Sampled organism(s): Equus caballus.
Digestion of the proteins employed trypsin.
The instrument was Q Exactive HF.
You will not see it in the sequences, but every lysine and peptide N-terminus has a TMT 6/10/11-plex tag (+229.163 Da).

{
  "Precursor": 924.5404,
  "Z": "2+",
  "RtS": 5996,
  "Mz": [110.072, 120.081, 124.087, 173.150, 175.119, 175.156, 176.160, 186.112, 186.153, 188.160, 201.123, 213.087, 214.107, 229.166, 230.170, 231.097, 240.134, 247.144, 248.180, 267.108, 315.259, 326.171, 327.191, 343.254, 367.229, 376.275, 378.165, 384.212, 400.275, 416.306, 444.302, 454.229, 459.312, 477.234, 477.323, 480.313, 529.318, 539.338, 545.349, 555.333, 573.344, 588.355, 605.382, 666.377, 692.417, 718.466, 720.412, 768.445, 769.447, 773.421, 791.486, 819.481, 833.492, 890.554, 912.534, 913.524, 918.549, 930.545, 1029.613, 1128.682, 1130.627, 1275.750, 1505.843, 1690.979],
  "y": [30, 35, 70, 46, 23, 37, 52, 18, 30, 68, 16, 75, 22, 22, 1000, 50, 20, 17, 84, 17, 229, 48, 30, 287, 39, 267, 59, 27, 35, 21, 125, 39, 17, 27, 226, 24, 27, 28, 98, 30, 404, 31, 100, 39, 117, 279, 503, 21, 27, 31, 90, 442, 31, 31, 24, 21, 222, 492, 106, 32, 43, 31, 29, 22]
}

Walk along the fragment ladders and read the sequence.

Precursor m/z 924.5404 at 2+ works out to 1847.066 Da neutral mass.

We read the y series from the C-terminus, starting from water plus a proton (19.018):
y1 376.275: +357.257 = K(+229.16)
y2 477.323: +101.048 = T
y3 605.382: +128.059 = Q
y4 718.466: +113.084 = L/I
y5 833.492: +115.026 = D
y6 930.545: +97.053 = P
y7 1029.613: +99.068 = V
y8 1128.682: +99.069 = V
y9 1275.750: +147.068 = F
y11 1505.843: +230.093 = possibly E + T, or M + V (order not shown)
Between the last y ion and the whole peptide (MH+): 342.23 = L/I with the terminal +229.16

b series, N-terminal residue first, counted from a proton (1.007):
b1 343.254: +342.247 = L/I with the terminal +229.16
b2 444.302: +101.048 = T
b3 573.344: +129.042 = E
b4 720.412: +147.068 = F
b5 819.481: +99.069 = V
b6 918.549: +99.068 = V
b8 1130.627: +212.078 = possibly D + P (order not shown)

The peptide in the match is ITEFVVPDLQTK, at 1847.081 Da by calculation. These steps cannot tell L from I.

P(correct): 99%
Annotation: {"intact tag": 230.170, "b4": 720.412, "y6": 930.545, "b5": 819.481, "b3": 573.344, "b1": 343.254, "y4": 718.466, "y1": 376.275, "a1": 315.259, "y2": 477.323, "b6": 918.549, "b2": 444.302, "a4": 692.417, "y7": 1029.613, "y3": 605.382, "a3": 545.349, "a5": 791.486, "int PD": 213.087, "int TEF": 378.165, "int TE": 231.097, "int PDL": 326.171, "b8": 1130.627, "int PDLQ": 454.229, "F immonium": 120.081, "y8": 1128.682, "a6": 890.554, "y9": 1275.750, "y3-NH3": 588.355, "y5": 833.492, "b3-H2O": 555.333, "y11": 1505.843, "int TEFV": 477.234, "y6-H2O": 912.534, "y6-NH3": 913.524, "a2": 416.306, "int FV": 247.144, "y2-H2O": 459.312}